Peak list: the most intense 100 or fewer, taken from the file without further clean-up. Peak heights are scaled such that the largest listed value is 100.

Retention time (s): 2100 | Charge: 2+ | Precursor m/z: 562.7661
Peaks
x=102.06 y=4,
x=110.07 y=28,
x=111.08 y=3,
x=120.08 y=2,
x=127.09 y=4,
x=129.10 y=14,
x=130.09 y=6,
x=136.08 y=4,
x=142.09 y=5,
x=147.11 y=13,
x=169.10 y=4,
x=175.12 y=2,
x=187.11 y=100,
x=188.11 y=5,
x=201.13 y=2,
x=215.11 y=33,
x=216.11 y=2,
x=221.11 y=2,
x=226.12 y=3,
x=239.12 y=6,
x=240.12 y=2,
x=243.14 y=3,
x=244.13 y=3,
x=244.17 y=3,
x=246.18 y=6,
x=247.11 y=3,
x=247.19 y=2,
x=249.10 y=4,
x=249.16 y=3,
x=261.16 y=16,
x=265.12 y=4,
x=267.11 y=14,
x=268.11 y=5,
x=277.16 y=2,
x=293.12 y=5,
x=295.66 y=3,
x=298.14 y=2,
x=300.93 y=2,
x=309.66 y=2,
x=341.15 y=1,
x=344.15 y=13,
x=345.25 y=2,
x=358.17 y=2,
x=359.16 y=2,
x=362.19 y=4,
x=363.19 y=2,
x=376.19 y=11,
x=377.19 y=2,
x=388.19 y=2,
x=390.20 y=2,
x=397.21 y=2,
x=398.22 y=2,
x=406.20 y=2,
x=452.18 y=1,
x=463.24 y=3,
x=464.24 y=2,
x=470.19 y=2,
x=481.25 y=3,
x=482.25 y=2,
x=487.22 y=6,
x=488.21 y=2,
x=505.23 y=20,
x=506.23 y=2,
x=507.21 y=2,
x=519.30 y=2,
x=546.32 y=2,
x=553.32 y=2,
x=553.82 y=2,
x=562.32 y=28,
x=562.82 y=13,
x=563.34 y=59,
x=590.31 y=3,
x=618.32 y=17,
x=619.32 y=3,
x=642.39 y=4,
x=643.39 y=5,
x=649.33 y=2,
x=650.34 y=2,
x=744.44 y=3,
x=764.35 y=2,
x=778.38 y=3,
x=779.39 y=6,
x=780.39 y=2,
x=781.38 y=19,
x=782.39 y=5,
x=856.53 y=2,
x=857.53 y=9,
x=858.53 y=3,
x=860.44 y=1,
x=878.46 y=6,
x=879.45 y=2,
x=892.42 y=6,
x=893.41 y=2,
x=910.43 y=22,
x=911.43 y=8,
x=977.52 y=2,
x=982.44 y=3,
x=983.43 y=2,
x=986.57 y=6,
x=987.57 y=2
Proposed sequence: DVEYIEDNK
Match probability: 99%
Alternative assignments: none found
Precursor error: +12.7 ppm | Cleavages seen: 7 of 8 | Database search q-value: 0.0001 | Neutral mass: 1123.518 Da | Residues whose order the peaks leave open: D1-V2
Peak annotations: 187.11 is a2; 215.11 is b2; 910.43 is y7; 505.23 is y4; 781.38 is y6; 618.32 is y5; 261.16 is y2; 129.10 is y1-H2O; 344.15 is b3; 147.11 is y1; 376.19 is y3; 911.43 is y7 isotope; 487.22 is y4-H2O; 892.42 is y7-H2O; 130.09 is y1-NH3; 188.11 is a2 isotope; 782.39 is y6 isotope; 293.12 is internal EY; 102.06 is immonium E; 265.12 is internal EY-CO; 136.08 is immonium Y; 619.32 is y5 isotope; 249.16 is internal YI-CO; 244.13 is y2-NH3; 243.14 is internal IE; 506.23 is y4 isotope; 388.19 is internal EYI-H2O; 893.41 is y7-H2O isotope; 358.17 is internal IED; 277.16 is internal YI; 359.16 is y3-NH3; 216.11 is b2 isotope; 507.21 is b4; 377.19 is y3 isotope; 764.35 is y6-NH3; 406.20 is internal EYI; 309.66 is y5(2+)
Likely also present: HELTPAEVVK (2+), giving 246.18 is y2; 267.11 is b2; 345.25 is y3; 481.25 is b4; 642.39 is y6; 778.38 is b7; 856.53 is y8

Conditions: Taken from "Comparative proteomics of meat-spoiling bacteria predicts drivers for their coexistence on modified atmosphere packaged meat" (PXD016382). The sample: material: bacterial cells; medium: meat simulation medium; time: exponential growth phase. Digestion: trypsin. Spectra were recorded on Q Exactive HF-X using HCD fragmentation.